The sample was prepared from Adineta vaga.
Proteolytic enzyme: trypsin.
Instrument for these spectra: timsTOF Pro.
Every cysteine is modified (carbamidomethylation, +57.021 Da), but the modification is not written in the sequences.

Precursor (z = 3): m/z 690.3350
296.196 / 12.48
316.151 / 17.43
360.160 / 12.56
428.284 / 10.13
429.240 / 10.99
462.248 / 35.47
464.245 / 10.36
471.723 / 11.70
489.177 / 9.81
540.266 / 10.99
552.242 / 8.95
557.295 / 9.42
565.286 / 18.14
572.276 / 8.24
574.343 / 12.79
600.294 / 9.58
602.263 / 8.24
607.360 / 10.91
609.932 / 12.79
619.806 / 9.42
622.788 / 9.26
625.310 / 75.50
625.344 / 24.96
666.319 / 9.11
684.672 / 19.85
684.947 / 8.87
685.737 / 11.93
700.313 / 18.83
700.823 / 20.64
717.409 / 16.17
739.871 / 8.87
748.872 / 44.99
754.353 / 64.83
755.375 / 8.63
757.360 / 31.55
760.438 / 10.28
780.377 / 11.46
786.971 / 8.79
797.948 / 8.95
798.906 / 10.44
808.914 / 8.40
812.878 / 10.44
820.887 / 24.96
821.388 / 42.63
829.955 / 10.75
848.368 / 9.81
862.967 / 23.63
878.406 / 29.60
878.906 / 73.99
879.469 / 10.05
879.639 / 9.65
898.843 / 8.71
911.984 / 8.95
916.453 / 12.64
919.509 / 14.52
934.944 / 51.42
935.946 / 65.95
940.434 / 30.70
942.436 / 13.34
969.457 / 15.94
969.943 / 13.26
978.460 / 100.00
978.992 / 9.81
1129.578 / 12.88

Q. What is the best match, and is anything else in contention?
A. ISIDQLDKDTWEYWTR, high, 99%

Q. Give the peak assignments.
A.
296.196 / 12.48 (b3-H2O)
316.151 / 17.43 (int(SID))
360.160 / 12.56 (?)
428.284 / 10.13 (?)
429.240 / 10.99 (b4)
462.248 / 35.47 (y3)
464.245 / 10.36 (?)
471.723 / 11.70 (?)
489.177 / 9.81 (?)
540.266 / 10.99 (b5-NH3)
552.242 / 8.95 (?)
557.295 / 9.42 (b5)
565.286 / 18.14 (b10++)
572.276 / 8.24 (?)
574.343 / 12.79 (?)
600.294 / 9.58 (?)
602.263 / 8.24 (?)
607.360 / 10.91 (?)
609.932 / 12.79 (?)
619.806 / 9.42 (?)
622.788 / 9.26 (?)
625.310 / 75.50 (y4)
625.344 / 24.96 (?)
666.319 / 9.11 (?)
684.672 / 19.85 (precursor-NH3+++)
684.947 / 8.87 (?)
685.737 / 11.93 (?)
700.313 / 18.83 (y10++)
700.823 / 20.64 (?)
717.409 / 16.17 (?)
739.871 / 8.87 (?)
748.872 / 44.99 (?)
754.353 / 64.83 (y5)
755.375 / 8.63 (?)
757.360 / 31.55 (?)
760.438 / 10.28 (?)
780.377 / 11.46 (?)
786.971 / 8.79 (?)
797.948 / 8.95 (?)
798.906 / 10.44 (?)
808.914 / 8.40 (?)
812.878 / 10.44 (?)
820.887 / 24.96 (y12++)
821.388 / 42.63 (y12++ M+1)
829.955 / 10.75 (?)
848.368 / 9.81 (?)
862.967 / 23.63 (?)
878.406 / 29.60 (y13++)
878.906 / 73.99 (?)
879.469 / 10.05 (?)
879.639 / 9.65 (?)
898.843 / 8.71 (?)
911.984 / 8.95 (?)
916.453 / 12.64 (?)
919.509 / 14.52 (?)
934.944 / 51.42 (y14++)
935.946 / 65.95 (?)
940.434 / 30.70 (y6)
942.436 / 13.34 (?)
969.457 / 15.94 (y15-H2O++)
969.943 / 13.26 (y15-NH3++)
978.460 / 100.00 (y15++)
978.992 / 9.81 (?)
1129.578 / 12.88 (b10)

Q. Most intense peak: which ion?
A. mz=978.460; ion=y15++; description=the last 15 residues (SIDQLDKDTWEYWTR), charge 2+

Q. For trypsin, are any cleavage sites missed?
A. Missed cleavage count: 1; located after K8.

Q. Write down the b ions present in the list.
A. b4, b5 and b10.

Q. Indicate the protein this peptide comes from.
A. Large ribosomal subunit protein mL54 (BJG266_LOCUS967, A0A813MWR9, Adineta steineri), residues 101 to 116; the same sequence is also encoded elsewhere (other genes: 4).